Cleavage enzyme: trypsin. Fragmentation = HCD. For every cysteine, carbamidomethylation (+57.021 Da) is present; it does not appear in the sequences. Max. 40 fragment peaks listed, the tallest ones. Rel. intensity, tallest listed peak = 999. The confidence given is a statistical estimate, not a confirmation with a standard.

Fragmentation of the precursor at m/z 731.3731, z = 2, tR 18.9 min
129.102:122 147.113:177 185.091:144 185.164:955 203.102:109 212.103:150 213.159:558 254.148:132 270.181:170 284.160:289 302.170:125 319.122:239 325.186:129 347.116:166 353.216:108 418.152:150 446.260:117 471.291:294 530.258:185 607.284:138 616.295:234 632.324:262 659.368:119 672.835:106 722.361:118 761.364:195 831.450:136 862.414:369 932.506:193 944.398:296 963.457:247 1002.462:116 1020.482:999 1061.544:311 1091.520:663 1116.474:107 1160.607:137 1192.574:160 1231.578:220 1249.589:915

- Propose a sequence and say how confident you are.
  VLGTAGTTEGEEAVK (0.99)

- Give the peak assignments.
  147.113 [y1] | 446.260 [y4] | 632.324 [y6] | 761.364 [y7] | 862.414 [y8] | 963.457 [y9] | 1020.482 [y10] | 1091.520 [y11] | 1192.574 [y12] | 1249.589 [y13] | 213.159 [b2] | 270.181 [b3] | 129.102 [y1-H2O] | 1231.578 [y13-H2O] | 616.295 [y13-H2O²⁺] | 672.835 [y14-H2O²⁺] | 353.216 [b4-H2O] | 185.164 [a2] | 185.091 [int(TT-H2O)] | 203.102 [int(TT)]
Probably co-isolated: CWATPSDDPNDGK/2 at m/z 731.80, with 347.116 [b2] | 418.152 [b3] | 530.258 [y5] | 944.398 [y9] | 1116.474 [y11]